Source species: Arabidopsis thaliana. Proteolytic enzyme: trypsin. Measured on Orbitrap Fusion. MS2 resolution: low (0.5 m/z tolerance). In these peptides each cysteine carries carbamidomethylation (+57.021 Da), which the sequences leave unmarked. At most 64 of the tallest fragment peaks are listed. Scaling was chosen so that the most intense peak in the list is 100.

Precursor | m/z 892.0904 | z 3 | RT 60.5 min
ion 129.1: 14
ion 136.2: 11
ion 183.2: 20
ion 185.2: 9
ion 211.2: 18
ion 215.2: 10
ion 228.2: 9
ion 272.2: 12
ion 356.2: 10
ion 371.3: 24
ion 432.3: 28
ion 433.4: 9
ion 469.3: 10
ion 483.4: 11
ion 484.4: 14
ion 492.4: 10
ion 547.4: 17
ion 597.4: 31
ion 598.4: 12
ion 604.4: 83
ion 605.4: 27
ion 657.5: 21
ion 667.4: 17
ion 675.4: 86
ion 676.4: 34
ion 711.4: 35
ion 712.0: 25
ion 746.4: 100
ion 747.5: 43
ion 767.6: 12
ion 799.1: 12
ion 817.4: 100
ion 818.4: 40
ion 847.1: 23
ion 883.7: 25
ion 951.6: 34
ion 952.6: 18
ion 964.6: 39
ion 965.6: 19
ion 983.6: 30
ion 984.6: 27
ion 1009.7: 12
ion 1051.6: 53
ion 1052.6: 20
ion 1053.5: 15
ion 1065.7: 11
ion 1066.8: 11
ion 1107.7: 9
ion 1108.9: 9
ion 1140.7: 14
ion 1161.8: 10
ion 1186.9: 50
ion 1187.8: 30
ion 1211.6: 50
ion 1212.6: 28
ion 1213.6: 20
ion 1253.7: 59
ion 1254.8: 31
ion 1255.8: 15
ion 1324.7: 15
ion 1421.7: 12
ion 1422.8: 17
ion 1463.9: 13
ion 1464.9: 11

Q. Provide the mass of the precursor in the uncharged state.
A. With 1.00728 as the proton mass, (m/z − 1.00728) × 3 = 2673.249 Da.

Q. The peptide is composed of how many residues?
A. Residue count: 25.

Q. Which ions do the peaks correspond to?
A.
ion	m/z
y2	272.2
y3	432.3
y4	547.4
y5	604.4
y6	675.4
y7	746.4
y8	817.4
y9	964.6
y10	1051.6
y11	1211.6
y12	1324.7
y13	1421.7
y13++	711.4
y18++	1009.7
y22++	1186.9
b7	657.5
b11	1140.7
b12	1253.7
b14	1463.9
b16-H2O++	847.1
a10	983.6
y3 13C	433.4
y5 13C	605.4
y6 13C	676.4
y7 13C	747.5
y8 13C	818.4
y9 13C	965.6
y10 13C	1052.6
y11 13C	1212.6
b12 13C	1254.8
b14 13C	1464.9

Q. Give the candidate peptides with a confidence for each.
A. TSNPGTVKPEELPICSFAAAGDCPR
How sure: very high
Also possible: -

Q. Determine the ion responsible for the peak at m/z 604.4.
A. The signal at m/z 604.4 corresponds to y5, namely the last 5 residues (GDCPR), charge 1+.

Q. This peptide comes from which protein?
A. Putative RING-type E3 ubiquitin transferase C3H69 (At3g63550, E0X9N4), residues 121 to 145 (other genes whose proteins hold it: 3).

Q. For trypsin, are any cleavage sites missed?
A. No site was missed.

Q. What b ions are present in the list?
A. b7, b11, b12 and b14.